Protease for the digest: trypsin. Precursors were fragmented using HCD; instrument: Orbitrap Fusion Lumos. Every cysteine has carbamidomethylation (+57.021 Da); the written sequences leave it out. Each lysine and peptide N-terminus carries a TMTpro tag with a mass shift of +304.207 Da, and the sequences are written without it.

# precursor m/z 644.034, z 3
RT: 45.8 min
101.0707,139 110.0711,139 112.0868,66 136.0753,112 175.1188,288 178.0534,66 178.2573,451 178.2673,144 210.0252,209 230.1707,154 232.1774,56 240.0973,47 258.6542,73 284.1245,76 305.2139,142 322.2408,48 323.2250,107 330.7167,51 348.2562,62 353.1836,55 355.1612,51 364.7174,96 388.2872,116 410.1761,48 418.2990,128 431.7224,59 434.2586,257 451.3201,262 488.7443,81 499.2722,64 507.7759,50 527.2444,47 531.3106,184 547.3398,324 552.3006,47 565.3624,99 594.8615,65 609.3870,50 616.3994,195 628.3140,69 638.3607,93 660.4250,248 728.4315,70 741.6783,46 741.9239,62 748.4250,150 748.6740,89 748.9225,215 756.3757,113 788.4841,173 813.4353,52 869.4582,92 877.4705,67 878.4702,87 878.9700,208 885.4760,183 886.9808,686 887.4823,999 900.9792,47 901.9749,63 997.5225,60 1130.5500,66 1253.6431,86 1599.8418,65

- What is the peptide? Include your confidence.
  ELLQQQLQEANRR, 0.99

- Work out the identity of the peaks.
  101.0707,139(imm. Q) 110.0711,139(?) 112.0868,66(imm. R-NH3) 136.0753,112(?) 175.1188,288(y1) 178.0534,66(?) 178.2573,451(?) 178.2673,144(?) 210.0252,209(?) 230.1707,154(?) 232.1774,56(?) 240.0973,47(?) 258.6542,73(y4++) 284.1245,76(?) 305.2139,142(cleaved tag) 322.2408,48(?) 323.2250,107(?) 330.7167,51(?) 348.2562,62(?) 353.1836,55(?) 355.1612,51(?) 364.7174,96(?) 388.2872,116(?) 410.1761,48(?) 418.2990,128(?) 431.7224,59(?) 434.2586,257(b1) 451.3201,262(?) 488.7443,81(?) 499.2722,64(y4-NH3) 507.7759,50(y8++) 527.2444,47(?) 531.3106,184(?) 547.3398,324(b2) 552.3006,47(?) 565.3624,99(?) 594.8615,65(?) 609.3870,50(?) 616.3994,195(?) 628.3140,69(y5-NH3) 638.3607,93(precursor-NH3+++) 660.4250,248(b3) 728.4315,70(?) 741.6783,46(?) 741.9239,62(?) 748.4250,150(?) 748.6740,89(?) 748.9225,215(y12++) 756.3757,113(y6-NH3) 788.4841,173(b4) 813.4353,52(?) 869.4582,92(y7-NH3) 877.4705,67(?) 878.4702,87(?) 878.9700,208(?) 885.4760,183(?) 886.9808,686(?) 887.4823,999(?) 900.9792,47(?) 901.9749,63(?) 997.5225,60(y8-NH3) 1130.5500,66(?) 1253.6431,86(y10-NH3) 1599.8418,65(?)

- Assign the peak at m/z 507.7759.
  m/z 507.7759 corresponds to y8++, i.e. the last 8 residues (QLQEANRR), charge 2+.